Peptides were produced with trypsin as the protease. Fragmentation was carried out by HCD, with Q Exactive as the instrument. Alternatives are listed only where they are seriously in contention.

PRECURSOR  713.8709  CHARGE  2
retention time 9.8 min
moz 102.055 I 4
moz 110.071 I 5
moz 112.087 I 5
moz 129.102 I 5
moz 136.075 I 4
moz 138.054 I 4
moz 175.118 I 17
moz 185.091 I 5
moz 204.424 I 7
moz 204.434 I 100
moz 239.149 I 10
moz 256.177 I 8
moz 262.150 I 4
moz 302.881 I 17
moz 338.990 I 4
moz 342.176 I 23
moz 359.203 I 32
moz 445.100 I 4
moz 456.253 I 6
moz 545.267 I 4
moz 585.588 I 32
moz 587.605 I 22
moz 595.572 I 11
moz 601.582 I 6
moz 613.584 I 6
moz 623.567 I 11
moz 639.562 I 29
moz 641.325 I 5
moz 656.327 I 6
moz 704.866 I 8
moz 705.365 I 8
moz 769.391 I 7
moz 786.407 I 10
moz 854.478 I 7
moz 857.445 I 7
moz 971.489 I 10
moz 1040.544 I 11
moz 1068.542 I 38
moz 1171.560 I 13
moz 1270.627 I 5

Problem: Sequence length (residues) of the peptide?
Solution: Its length is 14 residues.

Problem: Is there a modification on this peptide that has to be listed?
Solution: No.

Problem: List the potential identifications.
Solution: {"VRAENAAGIGEPSR": "99%"}

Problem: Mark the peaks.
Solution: y1 at 175.118; y2 at 262.150; y3 at 359.203; y5 at 545.267; y8 at 786.407; y9 at 857.445; y10 at 971.489; y12 at 1171.560; b2 at 256.177; b4 at 456.253; b6 at 641.325; b8 at 769.391; b11 at 1068.542; y3-NH3 at 342.176; b2-NH3 at 239.149; a11 at 1040.544; precursor-H2O++ at 704.866; precursor-NH3++ at 705.365; internal-PS at 185.091; imm(E) at 102.055; imm(R-NH3) at 112.087